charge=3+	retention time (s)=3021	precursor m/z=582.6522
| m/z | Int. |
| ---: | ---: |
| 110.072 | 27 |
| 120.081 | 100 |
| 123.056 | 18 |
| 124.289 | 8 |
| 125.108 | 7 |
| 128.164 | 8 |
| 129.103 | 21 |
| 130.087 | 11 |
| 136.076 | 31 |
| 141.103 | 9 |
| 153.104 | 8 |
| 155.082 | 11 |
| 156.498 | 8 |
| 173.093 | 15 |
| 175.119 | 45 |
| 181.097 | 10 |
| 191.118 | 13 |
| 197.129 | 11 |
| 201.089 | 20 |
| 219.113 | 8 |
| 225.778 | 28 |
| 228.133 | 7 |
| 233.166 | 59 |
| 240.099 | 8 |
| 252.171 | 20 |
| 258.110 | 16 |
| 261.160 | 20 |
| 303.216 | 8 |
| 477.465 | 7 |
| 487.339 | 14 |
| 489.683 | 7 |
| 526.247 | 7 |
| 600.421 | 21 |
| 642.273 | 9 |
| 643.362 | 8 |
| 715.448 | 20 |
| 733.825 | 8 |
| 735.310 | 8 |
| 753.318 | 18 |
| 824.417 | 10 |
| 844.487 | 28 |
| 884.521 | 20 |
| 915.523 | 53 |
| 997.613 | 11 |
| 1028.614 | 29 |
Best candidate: LFAEEQLAEDLALKR
Match probability: 99%
Formula: C78H128N20O25
Precursor mass error: -0.7 ppm
Explained intensity: 58%
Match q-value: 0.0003
Precursor neutral mass: 1744.935 Da
Residues whose order the peaks leave open: L1-F2, A3-E4, E5-Q6, A12-L13
Identified fragments:
y1 +R: 175.119
y2 +K: 303.216
y4 +AL: 487.339
y5 +L: 600.421
y6 +D: 715.448
y7 +E: 844.487
y8 +A: 915.523
y9 +L: 1028.614
y11++ +EQ: 643.362
b2 +LF: 261.160
a2: 233.166
int AE-CO: 173.093
int FA-CO: 191.118
int AE: 201.089
int FA: 219.113
int EQ-H2O: 240.099
int EQ: 258.110
imm. F: 120.081

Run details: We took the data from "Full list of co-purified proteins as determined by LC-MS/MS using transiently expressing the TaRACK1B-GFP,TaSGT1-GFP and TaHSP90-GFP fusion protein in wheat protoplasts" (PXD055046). organism=Triticum aestivum. Experimental condition: material: protoplasts; genotype: transient expression of TaSGT1-GFP; treatment: bait TaSGT1-GFP; time: 16 h after transfection; extract: immunoprecipitation eluate. The enzyme used for digestion was trypsin. Fragmentation used: HCD.